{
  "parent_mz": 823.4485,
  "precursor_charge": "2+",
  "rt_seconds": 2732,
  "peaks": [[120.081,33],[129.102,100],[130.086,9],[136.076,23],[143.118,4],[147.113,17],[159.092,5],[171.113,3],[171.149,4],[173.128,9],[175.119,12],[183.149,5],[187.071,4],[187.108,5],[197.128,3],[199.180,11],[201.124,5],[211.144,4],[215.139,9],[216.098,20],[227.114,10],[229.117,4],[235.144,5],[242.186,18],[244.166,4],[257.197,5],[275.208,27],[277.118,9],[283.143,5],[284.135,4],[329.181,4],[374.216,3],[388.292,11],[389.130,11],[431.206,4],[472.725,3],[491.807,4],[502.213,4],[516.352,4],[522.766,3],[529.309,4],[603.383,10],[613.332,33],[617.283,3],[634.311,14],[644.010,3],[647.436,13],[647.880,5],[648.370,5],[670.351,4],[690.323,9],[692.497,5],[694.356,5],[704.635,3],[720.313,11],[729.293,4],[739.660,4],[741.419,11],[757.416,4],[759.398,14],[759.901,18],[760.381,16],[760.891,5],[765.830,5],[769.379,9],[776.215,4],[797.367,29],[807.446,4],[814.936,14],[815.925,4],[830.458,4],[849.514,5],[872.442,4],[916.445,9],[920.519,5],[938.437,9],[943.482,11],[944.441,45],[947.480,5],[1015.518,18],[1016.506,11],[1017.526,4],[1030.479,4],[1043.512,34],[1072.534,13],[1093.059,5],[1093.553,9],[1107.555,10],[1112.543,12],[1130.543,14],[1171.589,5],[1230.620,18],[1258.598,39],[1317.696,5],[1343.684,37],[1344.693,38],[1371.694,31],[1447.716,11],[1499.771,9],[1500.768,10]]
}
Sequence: (cam)-SRFWYFVSQLKK
Estimated confidence: tentative, 50%
Neutral mass: 1644.882 Da
Matched peaks: 147.113: y1; 275.208: y2; 388.292: y3; 516.352: y4; 603.383: y5; 849.514: y7; 634.311: b4; 797.367: b5; 944.441: b6; 472.725: b6^2; 1043.512: b7; 1130.543: b8; 1258.598: b9; 1371.694: b10; 1499.771: b11; 129.102: y1-H2O; 130.086: y1-NH3; 257.197: y2-H2O; 284.135: b2-NH3; 431.206: b3-NH3; 617.283: b4-NH3; 1112.543: b8-H2O; 769.379: a5; 916.445: a6; 1015.518: a7; 1343.684: a10; 814.936: prec-NH3^2; 329.181: internal SQL; 120.081: immonium F; 136.076: immonium Y; 159.092: immonium W; 1344.693: a10 13C; 1500.768: b11 13C

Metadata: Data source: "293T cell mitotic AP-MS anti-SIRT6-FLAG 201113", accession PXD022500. The sample material stems from Homo sapiens. Sample details: strain: HEK293T; material: cells; treatment: paclitaxel (mitotic arrest); time: mitosis; medium: DMEM with 10% fetal bovine serum; extract: anti-FLAG immunoprecipitation, in-gel digest. Enzyme: trypsin. Tandem mass spectra were obtained on Q Exactive HF by means of HCD fragmentation.